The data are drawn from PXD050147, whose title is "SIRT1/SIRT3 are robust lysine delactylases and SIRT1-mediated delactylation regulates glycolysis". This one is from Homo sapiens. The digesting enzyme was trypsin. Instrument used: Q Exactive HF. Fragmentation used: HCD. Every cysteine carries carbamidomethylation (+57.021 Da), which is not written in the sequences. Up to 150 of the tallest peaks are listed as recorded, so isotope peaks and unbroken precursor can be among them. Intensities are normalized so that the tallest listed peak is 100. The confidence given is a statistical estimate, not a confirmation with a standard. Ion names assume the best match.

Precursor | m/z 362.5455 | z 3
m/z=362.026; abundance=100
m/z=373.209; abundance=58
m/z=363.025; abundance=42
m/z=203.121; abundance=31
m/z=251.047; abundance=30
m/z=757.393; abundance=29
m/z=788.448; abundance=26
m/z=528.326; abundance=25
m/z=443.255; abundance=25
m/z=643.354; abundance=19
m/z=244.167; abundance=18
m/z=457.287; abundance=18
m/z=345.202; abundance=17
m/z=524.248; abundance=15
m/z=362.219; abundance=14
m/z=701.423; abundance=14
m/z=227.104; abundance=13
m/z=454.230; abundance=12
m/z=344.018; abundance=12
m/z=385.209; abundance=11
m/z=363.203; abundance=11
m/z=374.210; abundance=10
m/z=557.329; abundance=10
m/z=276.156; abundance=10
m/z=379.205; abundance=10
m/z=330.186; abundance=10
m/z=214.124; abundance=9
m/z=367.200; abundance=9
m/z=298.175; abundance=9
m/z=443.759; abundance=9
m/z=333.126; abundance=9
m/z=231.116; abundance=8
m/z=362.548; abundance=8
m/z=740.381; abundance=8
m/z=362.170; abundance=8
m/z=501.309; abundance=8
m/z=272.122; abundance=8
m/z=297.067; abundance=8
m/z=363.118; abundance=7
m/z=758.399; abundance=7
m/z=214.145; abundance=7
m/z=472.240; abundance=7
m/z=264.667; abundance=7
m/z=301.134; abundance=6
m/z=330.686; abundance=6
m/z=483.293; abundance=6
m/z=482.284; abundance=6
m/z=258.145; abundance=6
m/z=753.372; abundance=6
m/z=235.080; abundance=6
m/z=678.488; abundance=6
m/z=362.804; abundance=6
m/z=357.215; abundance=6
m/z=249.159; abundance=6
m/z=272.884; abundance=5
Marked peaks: y2 (276.156) | y3 (373.209) | y4 (501.309) | y6 (701.423) | y7 (788.448) | y8(2+) (443.255) | b2 (298.175) | b3 (385.209) | b4 (472.240) | b6(2+) (357.215) | y2-H2O (258.145) | y4-H2O (483.293) | b3-H2O (367.200) | b4-H2O (454.230) | parent(3+) (362.548) | internal PSS (272.122) | y3 M+1 (374.210) | y8(2+) M+1 (443.759)
Shortlist:
#1 K(+72.02)PSSLKPEK (strong)
Modified residues: lactylation on K1 | Chemical formula: C48H84N12O16 | Theoretical neutral mass: 1084.6128 Da | Explained intensity: 30% | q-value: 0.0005 | Protein: Zinc finger protein 609 (ZNF609, O15014) | Location: 639-647 | Species: Homo sapiens | Measured neutral mass: 1084.615 Da | Order taken from the database: E8-K9